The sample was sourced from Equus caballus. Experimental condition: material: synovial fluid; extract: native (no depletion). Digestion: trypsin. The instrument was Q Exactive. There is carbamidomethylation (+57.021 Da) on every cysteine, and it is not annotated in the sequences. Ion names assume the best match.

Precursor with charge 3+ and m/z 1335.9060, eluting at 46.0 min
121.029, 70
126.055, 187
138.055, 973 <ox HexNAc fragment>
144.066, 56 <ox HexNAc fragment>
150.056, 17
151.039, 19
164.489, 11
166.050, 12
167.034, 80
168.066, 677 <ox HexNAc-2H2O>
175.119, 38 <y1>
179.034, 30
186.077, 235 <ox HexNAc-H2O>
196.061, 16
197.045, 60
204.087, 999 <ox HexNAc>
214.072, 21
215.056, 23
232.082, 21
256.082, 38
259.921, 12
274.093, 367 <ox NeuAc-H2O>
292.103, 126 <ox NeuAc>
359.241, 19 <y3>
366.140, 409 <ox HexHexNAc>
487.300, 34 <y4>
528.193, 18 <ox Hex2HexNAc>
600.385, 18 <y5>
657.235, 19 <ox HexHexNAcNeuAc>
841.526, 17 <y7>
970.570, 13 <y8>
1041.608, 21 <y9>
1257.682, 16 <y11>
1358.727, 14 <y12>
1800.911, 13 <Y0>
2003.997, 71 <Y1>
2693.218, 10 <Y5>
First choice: AEN[Glycan:HexNAc4Hex5NeuAc2]QTSEAEQLIQAIR
Probability correct: 0.90
Mods: an N-glycan of composition HexNAc4Hex5NeuAc2 on N3 | Formula: C158H261N29O90 | Theoretical neutral mass: 4004.6738 Da | Intensity explained: 87% | Backbone bonds with an ion: 9 of 15 | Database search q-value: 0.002 | Measured neutral mass: 4004.696 Da